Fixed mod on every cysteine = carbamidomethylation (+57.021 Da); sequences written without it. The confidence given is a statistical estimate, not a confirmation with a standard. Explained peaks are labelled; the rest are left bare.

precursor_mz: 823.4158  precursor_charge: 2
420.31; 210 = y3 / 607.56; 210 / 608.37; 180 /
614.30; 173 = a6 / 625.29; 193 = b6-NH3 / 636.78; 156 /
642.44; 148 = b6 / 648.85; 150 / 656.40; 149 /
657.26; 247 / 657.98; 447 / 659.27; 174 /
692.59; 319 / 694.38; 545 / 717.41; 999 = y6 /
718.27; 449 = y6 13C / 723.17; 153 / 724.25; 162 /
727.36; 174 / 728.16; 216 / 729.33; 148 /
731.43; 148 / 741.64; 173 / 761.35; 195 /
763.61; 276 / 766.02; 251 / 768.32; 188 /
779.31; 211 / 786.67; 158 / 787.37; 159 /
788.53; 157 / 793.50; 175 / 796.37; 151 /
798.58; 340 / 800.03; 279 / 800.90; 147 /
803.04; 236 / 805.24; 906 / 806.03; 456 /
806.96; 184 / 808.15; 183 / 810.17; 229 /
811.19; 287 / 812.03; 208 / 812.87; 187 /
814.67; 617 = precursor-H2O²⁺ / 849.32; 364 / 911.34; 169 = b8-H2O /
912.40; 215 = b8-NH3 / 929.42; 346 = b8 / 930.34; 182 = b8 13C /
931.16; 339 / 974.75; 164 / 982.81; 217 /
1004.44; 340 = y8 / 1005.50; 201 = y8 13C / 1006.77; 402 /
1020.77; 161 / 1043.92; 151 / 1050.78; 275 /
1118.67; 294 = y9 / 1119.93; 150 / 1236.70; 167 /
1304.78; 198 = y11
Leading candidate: VIEDANWTPSLSWK (high)
Mods: none
Monoisotopic mass: 1644.8148 Da
Precursor mass error: +1.4 ppm
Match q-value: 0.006
Order not shown by the fragments: V1-E3, D4-A5, W7-T8, P9-L11, S12-K14

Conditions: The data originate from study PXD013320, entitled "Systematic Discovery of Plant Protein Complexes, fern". Species of origin: Ceratopteris richardii. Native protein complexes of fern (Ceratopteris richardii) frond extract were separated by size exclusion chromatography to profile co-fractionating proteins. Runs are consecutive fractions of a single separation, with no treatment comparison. Experimental condition: run type: fraction series; material: frond extract; extract: native extract, size exclusion chromatography. Enzyme: trypsin. The data come from Orbitrap Fusion. Fragments were measured at unit resolution, so match them within 0.5 m/z.